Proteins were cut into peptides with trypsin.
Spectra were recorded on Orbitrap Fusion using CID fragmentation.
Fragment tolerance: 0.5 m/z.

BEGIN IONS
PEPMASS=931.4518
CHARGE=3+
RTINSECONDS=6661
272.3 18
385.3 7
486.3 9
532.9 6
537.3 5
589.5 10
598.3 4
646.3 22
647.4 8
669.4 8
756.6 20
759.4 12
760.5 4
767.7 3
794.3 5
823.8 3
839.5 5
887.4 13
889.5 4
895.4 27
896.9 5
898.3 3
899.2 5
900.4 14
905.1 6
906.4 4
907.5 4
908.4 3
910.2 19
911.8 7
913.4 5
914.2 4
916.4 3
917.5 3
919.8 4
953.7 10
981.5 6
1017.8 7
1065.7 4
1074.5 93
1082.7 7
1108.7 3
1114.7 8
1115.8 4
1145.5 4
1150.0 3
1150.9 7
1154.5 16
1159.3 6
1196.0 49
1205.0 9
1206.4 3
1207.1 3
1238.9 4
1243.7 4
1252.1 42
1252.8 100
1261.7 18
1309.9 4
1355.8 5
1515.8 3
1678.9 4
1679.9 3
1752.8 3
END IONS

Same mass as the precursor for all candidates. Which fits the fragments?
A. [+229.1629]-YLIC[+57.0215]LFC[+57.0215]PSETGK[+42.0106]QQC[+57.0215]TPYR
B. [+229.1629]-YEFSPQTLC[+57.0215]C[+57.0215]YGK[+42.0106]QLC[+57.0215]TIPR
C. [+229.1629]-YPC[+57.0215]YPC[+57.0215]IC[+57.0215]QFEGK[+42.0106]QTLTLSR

B; [+229.1629]-YEFSPQTLC[+57.0215]C[+57.0215]YGK[+42.0106]QLC[+57.0215]TIPR.

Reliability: near certain, 99%
Peak assignments: 272.3 [y2+]; 385.3 [y3+]; 486.3 [y4+]; 646.3 [y5+]; 647.4 [y5+ 13C]; 669.4 [b3+]; 756.6 [b4+]; 759.4 [y6+]; 760.5 [y6+ 13C]; 887.4 [y7+]; 906.4 [y14++]; 953.7 [b13++]; 981.5 [b6+]; 1017.8 [b14++]; 1074.5 [b15++]; 1082.7 [b7+]; 1114.7 [y9+]; 1115.8 [y9+ 13C]; 1154.5 [b16++]; 1205.0 [b17++]; 1252.1 [b18-H2O++]; 1309.9 [b19++]; 1355.8 [b9+]; 1515.8 [b10+]; 1678.9 [b11+]; 1679.9 [b11+ 13C]